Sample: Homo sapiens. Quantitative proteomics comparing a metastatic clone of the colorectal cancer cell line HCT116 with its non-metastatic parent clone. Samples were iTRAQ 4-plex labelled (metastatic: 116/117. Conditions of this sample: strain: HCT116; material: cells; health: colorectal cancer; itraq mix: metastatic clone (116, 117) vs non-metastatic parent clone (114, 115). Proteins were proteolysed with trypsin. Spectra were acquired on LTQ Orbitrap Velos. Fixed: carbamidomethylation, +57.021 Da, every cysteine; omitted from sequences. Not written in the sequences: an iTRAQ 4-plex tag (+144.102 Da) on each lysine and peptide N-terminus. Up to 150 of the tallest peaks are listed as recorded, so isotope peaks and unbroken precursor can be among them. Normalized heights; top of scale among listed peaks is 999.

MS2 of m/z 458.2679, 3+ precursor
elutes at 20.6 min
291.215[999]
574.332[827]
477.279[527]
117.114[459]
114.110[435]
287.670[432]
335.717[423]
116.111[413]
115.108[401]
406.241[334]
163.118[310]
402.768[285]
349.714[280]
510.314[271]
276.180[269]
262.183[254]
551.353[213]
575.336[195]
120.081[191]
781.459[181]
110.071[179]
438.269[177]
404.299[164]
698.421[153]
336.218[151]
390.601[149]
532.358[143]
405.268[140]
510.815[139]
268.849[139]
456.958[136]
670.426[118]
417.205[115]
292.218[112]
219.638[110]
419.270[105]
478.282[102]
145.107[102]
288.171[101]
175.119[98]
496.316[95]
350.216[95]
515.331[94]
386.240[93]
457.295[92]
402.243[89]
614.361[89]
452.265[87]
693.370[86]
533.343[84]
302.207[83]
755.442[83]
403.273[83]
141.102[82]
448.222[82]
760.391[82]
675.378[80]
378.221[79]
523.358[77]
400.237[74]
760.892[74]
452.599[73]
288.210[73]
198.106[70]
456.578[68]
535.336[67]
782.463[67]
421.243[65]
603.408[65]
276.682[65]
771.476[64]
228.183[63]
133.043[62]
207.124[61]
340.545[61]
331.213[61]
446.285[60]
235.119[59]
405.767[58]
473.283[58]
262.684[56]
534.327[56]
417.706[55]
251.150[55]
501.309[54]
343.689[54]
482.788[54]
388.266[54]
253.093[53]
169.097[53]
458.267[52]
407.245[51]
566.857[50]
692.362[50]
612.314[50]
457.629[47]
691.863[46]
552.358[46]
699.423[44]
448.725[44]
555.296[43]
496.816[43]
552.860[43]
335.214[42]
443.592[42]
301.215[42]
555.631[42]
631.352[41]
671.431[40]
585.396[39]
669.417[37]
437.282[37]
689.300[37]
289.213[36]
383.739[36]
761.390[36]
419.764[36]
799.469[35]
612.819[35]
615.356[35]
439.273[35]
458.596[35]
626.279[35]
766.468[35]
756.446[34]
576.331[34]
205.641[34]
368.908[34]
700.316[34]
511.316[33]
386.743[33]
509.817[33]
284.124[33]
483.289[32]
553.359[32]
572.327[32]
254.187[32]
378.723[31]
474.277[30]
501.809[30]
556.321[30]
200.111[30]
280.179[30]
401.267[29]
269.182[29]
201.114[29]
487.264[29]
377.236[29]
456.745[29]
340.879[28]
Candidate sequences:
  RHLFTPADK, 0.99
Elemental formula: C57[13C]6H101N17[15N]2O15
Calculated monoisotopic mass: 1371.7867 Da
Matched intensity: 55%
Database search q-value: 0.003
From protein: Exosome complex exonuclease RRP44 (DIS3, Q9Y2L1)
Residues: 370-378
Interpreted peaks: 291.22 y1 | 574.33 y4 | 477.28 y3 | 117.11 reporter ion | 114.11 reporter ion | 287.67 y4^2+ | 116.11 reporter ion | 115.11 reporter ion | 406.24 y2 | 349.71 b4^2+ | 276.18 b3^2+ | 551.35 b3 | 575.34 y4 isotope | 120.08 imm(F) | 781.46 b5-18 | 110.07 imm(H) | 438.27 b2 | 698.42 b4 | 670.43 a4 | 292.22 y1 isotope | 219.64 b2^2+ | 478.28 y3 isotope | 145.11 whole tag | 288.17 y4^2+ isotope | 350.22 b4^2+ isotope | 452.27 precursor-18^3+ | 533.34 b3-18 | 141.10 internal-PA-28 | 675.38 y5 | 523.36 a3 | 400.24 b5^2+ | 452.60 precursor-18^3+ isotope | 782.46 b5-18 isotope | 421.24 b2-17 | 276.68 b3^2+ isotope | 771.48 a5 | 534.33 b3-17 | 251.15 internal-HL | 169.10 internal-PA | 458.27 precursor^3+ | 407.25 y2 isotope | 552.36 b3 isotope | 699.42 b4 isotope | 671.43 a4 isotope | 799.47 b5 | 439.27 b2 isotope | 458.60 precursor^3+ isotope | 576.33 y4 2nd isotope | 284.12 internal-PAD | 553.36 b3 2nd isotope | 556.32 y4-18